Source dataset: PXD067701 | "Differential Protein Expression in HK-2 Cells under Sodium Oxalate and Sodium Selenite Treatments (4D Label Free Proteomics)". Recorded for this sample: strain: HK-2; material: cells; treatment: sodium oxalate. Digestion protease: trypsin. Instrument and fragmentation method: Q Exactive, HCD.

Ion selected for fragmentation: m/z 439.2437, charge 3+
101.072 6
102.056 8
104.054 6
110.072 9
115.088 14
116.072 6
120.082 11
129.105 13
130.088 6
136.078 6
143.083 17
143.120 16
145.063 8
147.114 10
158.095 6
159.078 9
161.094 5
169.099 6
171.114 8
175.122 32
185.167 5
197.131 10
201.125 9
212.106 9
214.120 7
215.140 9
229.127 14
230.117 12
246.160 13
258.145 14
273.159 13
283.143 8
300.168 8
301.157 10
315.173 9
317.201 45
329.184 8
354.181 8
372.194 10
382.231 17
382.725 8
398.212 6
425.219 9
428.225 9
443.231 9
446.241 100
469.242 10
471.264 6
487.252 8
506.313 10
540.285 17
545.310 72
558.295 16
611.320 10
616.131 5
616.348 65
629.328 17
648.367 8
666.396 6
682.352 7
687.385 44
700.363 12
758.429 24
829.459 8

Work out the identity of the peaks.
y1 175.122
y2 246.160
y3 317.201
y4 446.241
y5 545.310
y5^2 273.159
y6 616.348
y7 687.385
y8 758.429
y9 829.459
b2 145.063
b3 258.145
b4 329.184
b6 487.252
b7 558.295
b8 629.328
b9 700.363
y1-NH3 158.095
y2-NH3 229.127
y3-NH3 300.168
y4-H2O 428.225
b5-H2O 398.212
b6-H2O 469.242
b7-H2O 540.285
b8-H2O 611.320
b9-H2O 682.352
int(AA-CO) 115.088
int(AA) 143.083
int(GI-CO) 143.120
int(AS) 159.078
int(GI) 171.114
int(ASA-H2O) 212.106
int(AAA) 214.120
int(ASA) 230.117
imm. E 102.056

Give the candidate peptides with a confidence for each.
SGIASAAAAAVEAAR
How sure: confident, 99%
Could also be: n/a

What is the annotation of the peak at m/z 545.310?
Ion: y5. m/z: 545.310. Corresponds to the last 5 residues (VEAAR), charge 1+.